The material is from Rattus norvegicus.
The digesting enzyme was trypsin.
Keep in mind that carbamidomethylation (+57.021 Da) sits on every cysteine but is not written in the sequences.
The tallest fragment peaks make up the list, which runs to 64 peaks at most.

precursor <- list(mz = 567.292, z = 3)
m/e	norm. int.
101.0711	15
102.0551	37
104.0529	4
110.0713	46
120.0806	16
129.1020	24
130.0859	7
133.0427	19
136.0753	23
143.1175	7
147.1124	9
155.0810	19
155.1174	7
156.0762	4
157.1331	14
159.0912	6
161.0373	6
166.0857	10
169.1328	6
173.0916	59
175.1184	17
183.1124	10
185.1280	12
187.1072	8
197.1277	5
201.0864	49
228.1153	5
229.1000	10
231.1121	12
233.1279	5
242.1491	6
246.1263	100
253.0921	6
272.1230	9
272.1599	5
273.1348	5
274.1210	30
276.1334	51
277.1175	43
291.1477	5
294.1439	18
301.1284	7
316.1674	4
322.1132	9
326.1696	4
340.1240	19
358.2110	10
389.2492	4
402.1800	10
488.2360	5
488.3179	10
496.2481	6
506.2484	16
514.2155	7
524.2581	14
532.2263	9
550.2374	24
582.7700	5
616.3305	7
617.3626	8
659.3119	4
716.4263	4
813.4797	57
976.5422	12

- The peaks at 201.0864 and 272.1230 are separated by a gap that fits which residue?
  The separation is 71.0366, consistent with alanine (A) at residue mass 71.0371.

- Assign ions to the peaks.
  102.06 = immonium E; 110.07 = immonium H; 136.08 = immonium Y; 173.09 = a2; 175.12 = y1; 201.09 = b2; 272.12 = b3; 272.16 = int. AIS; 322.11 = int. SDH-H2O; 326.17 = int. PVE; 340.12 = int. SDH; 389.25 = y3; 488.32 = y4; 617.36 = y5; 716.43 = y6; 813.48 = y7; 976.54 = y8

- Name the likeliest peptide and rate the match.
  AEAISDHYPVEVTLR
Reliability: very high

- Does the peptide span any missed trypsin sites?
  It has none.

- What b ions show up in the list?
  b2 and b3.